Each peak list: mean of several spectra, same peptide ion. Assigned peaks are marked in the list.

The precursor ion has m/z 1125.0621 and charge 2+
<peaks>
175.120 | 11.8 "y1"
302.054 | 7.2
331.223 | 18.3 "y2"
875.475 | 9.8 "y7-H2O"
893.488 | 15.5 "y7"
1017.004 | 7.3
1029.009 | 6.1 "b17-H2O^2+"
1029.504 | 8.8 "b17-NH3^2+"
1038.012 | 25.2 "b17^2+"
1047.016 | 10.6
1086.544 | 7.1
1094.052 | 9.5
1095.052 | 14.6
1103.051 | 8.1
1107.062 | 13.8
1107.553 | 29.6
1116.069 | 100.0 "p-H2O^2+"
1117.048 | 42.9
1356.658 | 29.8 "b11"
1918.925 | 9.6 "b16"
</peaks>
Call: SYREQITYVTDRPGHDRR
Certainty: about even, 60%

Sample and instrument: The material is from Escherichia coli. The fragmentation method was HCD.